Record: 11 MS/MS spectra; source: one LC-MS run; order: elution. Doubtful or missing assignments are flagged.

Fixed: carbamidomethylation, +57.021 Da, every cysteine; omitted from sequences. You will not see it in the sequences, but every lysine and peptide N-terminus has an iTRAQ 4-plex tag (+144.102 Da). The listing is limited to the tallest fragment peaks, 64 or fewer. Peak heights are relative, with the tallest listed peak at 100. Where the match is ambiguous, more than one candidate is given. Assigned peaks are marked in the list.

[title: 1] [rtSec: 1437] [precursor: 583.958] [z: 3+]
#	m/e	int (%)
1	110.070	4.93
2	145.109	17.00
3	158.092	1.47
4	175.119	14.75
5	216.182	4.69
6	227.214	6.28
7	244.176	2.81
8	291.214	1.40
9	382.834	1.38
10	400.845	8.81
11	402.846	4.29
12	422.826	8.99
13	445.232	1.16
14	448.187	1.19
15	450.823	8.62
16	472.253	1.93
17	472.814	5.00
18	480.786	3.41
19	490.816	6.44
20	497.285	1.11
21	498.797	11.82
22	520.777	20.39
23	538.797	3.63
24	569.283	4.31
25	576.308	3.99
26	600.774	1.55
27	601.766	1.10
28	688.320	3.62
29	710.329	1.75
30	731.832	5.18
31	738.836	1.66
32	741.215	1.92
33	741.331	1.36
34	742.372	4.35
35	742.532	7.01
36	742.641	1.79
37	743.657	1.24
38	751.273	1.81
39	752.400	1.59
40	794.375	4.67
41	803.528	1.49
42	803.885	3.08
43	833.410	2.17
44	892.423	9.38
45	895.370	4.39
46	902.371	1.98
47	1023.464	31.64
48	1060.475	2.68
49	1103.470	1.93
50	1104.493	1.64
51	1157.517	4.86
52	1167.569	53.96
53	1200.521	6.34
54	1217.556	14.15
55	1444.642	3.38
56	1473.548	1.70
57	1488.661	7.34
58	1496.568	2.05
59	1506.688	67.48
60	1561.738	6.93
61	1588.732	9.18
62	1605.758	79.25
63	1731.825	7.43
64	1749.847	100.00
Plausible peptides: no reliable match

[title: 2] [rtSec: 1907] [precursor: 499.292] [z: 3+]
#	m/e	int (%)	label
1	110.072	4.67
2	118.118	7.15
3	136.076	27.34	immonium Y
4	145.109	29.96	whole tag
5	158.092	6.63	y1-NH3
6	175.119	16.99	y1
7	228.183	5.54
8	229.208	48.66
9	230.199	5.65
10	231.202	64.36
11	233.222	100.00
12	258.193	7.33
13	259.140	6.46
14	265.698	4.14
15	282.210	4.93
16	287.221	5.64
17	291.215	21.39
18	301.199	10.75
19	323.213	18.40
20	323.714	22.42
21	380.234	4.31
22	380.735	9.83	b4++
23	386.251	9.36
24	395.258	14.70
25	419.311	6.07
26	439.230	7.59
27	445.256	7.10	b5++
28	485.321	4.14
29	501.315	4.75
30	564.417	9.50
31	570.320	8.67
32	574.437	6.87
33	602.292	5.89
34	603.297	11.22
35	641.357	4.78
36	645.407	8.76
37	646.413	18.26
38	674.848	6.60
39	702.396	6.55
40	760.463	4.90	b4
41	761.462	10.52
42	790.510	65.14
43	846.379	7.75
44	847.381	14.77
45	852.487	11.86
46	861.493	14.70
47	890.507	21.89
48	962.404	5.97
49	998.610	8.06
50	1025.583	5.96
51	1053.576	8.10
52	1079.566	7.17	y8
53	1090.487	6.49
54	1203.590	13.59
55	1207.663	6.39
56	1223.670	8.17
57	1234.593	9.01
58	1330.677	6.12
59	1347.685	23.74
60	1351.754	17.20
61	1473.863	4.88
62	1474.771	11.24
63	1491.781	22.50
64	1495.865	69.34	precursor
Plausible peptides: {"KM(+15.99)VPEYRIR": 0.45, "none of these": 0.55}

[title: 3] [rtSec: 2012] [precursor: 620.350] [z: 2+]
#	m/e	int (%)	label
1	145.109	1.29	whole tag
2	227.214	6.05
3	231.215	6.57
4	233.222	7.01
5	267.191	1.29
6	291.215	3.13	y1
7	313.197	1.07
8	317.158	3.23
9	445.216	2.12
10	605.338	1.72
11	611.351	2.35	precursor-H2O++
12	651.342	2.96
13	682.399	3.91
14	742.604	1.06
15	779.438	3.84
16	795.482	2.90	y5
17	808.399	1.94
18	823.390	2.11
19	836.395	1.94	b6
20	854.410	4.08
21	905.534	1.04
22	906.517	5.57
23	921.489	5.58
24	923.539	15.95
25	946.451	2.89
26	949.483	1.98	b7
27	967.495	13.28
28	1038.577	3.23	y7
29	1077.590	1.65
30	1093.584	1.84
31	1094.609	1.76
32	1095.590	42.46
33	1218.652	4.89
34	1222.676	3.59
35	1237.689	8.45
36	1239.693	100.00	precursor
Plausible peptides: {"GGWDLYLK": 0.45, "none of these": 0.55}

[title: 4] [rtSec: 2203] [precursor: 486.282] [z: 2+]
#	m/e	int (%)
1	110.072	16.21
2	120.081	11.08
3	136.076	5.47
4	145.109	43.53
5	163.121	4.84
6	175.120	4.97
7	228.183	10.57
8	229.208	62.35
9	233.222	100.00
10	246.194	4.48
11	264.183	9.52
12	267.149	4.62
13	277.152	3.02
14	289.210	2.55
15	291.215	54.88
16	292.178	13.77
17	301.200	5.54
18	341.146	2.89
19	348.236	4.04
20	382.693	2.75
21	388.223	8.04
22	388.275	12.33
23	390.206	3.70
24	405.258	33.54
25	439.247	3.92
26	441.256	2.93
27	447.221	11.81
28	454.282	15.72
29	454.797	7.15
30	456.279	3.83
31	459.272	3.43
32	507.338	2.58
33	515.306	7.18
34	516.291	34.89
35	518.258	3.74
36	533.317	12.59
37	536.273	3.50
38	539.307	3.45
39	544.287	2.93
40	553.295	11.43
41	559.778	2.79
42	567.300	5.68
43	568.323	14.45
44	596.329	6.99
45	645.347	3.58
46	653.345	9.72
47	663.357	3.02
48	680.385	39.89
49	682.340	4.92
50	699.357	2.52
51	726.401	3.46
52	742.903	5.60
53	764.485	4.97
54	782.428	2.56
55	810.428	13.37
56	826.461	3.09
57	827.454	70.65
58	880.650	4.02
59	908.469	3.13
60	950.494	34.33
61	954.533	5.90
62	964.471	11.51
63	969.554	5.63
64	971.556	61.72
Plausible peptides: not identified

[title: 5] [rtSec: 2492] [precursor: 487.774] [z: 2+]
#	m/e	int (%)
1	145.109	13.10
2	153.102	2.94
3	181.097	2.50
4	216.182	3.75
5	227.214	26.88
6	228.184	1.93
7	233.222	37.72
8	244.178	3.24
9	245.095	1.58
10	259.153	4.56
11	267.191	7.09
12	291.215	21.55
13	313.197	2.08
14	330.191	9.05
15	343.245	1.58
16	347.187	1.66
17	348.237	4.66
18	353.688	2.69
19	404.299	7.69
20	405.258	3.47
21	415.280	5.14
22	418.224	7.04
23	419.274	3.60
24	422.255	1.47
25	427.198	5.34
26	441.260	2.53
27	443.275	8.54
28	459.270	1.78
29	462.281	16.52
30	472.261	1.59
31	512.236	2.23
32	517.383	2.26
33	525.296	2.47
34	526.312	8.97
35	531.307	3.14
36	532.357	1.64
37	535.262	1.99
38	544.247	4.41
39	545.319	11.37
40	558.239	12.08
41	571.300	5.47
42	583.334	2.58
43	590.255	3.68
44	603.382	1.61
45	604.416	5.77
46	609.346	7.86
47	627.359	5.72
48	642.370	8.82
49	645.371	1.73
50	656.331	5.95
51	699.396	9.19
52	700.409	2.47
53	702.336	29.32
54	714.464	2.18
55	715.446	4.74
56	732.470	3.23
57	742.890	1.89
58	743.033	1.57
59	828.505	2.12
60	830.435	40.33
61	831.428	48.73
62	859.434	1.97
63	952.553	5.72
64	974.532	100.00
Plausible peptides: no reliable match

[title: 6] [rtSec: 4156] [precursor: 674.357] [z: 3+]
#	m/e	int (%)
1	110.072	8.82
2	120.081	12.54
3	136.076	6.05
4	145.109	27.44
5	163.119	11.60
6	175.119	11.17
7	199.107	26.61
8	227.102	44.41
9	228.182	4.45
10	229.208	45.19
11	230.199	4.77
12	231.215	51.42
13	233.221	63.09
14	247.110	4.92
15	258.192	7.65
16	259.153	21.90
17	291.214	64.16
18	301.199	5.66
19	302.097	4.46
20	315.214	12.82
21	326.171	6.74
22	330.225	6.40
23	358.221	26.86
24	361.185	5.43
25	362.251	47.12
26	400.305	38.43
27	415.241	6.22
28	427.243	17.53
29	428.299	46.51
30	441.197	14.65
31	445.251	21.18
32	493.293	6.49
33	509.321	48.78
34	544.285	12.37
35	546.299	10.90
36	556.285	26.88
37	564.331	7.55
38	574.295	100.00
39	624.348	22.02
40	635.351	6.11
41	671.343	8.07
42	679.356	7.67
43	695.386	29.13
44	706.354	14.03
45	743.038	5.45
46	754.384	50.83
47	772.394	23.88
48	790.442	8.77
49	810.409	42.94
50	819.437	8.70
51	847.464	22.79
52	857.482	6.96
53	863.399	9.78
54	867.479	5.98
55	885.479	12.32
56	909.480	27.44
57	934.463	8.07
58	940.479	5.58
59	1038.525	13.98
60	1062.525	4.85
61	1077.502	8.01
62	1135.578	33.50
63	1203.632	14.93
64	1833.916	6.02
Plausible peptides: unidentified

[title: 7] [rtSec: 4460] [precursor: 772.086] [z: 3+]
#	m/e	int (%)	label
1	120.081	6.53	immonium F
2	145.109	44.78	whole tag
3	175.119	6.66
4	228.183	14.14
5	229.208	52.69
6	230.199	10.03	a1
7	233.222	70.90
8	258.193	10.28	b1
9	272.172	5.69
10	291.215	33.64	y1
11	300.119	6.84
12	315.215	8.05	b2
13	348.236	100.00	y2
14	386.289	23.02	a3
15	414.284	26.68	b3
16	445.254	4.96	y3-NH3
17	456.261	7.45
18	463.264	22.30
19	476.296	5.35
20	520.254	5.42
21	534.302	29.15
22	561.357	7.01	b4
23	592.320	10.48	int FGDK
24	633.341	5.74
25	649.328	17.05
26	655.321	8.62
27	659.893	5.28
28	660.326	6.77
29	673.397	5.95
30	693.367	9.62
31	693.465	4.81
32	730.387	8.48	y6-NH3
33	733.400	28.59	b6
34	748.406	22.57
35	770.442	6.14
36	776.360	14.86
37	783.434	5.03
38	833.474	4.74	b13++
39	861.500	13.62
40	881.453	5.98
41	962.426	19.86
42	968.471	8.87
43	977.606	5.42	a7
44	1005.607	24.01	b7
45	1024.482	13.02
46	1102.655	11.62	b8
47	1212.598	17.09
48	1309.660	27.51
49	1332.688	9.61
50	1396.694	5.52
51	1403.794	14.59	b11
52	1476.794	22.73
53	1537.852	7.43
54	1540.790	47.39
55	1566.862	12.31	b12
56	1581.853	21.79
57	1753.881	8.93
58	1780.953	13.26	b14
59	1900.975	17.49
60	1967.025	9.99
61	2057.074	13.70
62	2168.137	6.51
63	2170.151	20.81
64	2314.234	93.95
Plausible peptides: {"IGVFGDKPPFGYVDANGK with an M+1 precursor": 0.90}

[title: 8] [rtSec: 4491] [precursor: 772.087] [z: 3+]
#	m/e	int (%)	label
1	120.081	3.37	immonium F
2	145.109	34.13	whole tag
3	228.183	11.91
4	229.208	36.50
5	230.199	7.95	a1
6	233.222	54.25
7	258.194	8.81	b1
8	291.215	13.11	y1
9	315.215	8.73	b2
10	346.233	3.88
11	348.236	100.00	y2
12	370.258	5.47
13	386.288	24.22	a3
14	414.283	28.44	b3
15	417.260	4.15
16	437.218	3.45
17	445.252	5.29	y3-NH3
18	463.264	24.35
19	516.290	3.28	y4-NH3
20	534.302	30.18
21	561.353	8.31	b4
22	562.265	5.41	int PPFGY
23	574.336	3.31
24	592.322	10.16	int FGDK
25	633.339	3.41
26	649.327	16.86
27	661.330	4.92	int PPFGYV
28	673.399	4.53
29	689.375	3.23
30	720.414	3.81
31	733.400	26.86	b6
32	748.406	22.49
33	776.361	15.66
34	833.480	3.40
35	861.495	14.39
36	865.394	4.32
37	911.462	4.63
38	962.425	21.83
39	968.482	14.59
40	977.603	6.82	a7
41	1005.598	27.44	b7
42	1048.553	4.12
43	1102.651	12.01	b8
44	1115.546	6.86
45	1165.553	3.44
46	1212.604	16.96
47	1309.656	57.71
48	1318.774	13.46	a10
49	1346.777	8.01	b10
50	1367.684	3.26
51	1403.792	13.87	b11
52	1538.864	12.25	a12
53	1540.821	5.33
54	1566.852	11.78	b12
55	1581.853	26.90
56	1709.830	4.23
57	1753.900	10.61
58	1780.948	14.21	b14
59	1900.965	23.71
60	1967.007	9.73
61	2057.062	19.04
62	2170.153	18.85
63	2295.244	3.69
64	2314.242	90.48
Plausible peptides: {"IGVFGDKPPFGYVDANGK with an M+1 precursor": 0.90}

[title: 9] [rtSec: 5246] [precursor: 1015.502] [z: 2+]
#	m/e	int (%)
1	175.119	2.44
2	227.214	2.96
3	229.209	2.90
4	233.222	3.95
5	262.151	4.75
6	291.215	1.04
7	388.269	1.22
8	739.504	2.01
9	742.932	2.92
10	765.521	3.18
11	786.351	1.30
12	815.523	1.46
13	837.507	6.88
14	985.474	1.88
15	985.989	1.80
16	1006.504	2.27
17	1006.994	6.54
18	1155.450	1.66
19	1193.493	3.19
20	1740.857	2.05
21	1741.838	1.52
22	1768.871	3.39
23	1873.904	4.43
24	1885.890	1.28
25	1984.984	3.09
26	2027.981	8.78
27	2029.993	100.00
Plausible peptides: unidentified

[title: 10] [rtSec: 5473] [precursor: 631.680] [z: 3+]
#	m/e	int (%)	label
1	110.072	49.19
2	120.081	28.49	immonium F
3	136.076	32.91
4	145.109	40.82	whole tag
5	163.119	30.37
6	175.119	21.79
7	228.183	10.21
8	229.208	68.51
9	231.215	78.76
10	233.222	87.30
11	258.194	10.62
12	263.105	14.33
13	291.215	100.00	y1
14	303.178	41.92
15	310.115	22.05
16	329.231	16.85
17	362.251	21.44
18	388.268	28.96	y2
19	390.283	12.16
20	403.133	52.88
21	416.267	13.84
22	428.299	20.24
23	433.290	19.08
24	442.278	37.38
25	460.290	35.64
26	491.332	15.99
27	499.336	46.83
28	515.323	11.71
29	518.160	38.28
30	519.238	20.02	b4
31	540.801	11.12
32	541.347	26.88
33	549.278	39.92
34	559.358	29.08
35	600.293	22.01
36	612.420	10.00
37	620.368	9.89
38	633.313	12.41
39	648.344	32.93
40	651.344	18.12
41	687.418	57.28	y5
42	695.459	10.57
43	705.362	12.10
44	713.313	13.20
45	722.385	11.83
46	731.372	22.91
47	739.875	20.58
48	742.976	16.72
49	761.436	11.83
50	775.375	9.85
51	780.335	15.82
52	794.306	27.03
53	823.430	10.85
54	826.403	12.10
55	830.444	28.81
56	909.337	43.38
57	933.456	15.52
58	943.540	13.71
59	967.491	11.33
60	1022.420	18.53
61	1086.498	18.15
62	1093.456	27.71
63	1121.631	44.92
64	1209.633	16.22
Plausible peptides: {"GDMAFNVTIIGELPK": 0.40, "none of these": 0.60}

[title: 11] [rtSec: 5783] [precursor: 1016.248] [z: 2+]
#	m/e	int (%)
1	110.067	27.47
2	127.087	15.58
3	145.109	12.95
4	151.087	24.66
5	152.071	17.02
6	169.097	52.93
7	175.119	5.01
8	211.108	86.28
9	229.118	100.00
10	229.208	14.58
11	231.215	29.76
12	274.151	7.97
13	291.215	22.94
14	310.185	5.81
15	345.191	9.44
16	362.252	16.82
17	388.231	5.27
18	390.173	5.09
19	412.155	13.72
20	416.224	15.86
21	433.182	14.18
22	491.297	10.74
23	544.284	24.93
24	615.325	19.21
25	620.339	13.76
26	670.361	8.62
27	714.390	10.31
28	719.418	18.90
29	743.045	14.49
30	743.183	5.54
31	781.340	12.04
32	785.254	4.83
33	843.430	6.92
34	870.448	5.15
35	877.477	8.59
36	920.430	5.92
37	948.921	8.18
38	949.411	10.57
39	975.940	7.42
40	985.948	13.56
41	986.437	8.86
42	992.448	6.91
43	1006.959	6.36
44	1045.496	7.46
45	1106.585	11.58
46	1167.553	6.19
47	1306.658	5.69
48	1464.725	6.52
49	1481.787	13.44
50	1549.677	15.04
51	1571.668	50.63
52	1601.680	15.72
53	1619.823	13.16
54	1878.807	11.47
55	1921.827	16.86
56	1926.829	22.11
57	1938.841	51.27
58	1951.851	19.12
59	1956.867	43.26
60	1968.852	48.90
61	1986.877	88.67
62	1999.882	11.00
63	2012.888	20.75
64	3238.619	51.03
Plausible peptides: unknown

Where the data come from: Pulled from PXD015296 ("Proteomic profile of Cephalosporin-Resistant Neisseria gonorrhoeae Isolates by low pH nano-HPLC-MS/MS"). The sample analysed here came from Neisseria gonorrhoeae. The sample: material: cells; medium: GC agar; time: 20 h growth; extract: whole-cell lysate, tryptic peptides; itraq channels: reference strain ATCC 49226 (114) and three cephalosporin-resistant clinical isolates (115, 116, 117). Protease used: trypsin. The measurements were made on Q Exactive.